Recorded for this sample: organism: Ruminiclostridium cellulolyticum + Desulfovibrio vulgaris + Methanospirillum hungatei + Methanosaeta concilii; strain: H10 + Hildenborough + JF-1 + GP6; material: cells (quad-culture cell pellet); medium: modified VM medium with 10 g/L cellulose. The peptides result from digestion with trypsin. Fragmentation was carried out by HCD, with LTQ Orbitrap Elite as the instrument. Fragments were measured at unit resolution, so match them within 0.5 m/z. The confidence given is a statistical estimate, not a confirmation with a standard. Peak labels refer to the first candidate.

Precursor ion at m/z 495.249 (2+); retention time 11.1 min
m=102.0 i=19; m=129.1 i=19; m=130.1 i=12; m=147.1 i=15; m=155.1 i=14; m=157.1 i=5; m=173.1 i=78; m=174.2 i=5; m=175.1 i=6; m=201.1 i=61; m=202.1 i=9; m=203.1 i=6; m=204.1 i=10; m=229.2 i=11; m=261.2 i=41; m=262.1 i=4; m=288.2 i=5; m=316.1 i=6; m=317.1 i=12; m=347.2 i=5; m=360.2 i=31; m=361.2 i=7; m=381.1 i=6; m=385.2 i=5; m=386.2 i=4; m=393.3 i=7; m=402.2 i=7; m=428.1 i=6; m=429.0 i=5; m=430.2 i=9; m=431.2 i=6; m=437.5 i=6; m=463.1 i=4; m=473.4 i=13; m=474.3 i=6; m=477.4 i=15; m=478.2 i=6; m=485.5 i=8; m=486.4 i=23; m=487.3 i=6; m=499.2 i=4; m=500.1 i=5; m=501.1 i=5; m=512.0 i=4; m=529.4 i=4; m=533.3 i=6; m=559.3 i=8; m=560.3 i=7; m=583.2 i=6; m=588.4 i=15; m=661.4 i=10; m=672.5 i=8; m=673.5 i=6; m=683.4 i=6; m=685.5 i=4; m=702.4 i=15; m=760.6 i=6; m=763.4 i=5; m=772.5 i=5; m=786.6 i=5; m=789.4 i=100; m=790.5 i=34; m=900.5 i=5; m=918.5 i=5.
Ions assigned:
147.1: y_1 +K
204.1: y_2 +G
261.2: y_3 +G
360.2: y_4 +V
473.4: y_5 +I
588.4: y_6 +D
702.4: y_7 +N
789.4: y_8 +S
918.5: y_9 +E
201.1: b_2 +AE
288.2: b_3 +S
402.2: b_4 +N
129.1: y_1-H2O
900.5: y_9-H2O
385.2: b_4-NH3
499.2: b_5-H2O
500.1: b_5-NH3
173.1: a_2
486.4: parent-H2O++
361.2: y_4 isotope
790.5: y_8 isotope
Hits:
  AESNDIVGGK (0.99)
Modifications: none
Chemical formula: C40H68N12O17
Theoretical neutral mass: 988.4825 Da
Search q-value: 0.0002
From protein: Uncharacterized protein (Ccel_0297, B8I5A4)